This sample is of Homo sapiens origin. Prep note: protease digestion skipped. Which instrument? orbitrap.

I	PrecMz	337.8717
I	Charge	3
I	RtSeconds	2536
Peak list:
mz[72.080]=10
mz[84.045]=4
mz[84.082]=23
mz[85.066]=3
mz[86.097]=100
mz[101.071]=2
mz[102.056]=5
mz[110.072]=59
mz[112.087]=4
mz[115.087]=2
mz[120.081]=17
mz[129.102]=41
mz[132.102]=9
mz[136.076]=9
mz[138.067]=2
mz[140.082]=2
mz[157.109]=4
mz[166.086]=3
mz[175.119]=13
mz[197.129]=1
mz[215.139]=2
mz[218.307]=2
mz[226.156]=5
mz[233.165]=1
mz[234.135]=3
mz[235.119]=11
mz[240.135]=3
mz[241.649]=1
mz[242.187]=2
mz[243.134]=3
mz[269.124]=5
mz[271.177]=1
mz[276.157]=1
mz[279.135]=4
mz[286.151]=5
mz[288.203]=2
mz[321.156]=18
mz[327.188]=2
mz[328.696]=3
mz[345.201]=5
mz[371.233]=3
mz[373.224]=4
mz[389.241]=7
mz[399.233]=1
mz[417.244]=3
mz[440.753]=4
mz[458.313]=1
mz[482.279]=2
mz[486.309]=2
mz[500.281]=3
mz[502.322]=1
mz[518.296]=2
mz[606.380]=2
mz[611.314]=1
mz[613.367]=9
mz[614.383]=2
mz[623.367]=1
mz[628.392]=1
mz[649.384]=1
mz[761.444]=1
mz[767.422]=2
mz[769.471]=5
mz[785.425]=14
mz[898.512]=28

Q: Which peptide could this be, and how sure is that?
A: LERPVERL [confident, 98%]

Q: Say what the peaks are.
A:
ion	m/z
imm L/I	86.097
y7	898.512
imm V	72.080
y1	132.102
y5	613.367
y6	769.471
imm E	102.056
imm R-NH3	112.087
b7++	440.753
imm E-H2O	84.045
b2	243.134
y3	417.244
b4-NH3++	240.135
y2	288.203
a2	215.139
b3	399.233
y2-NH3	271.177

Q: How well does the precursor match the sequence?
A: Calc. m/z 337.8697, error +5.9 ppm.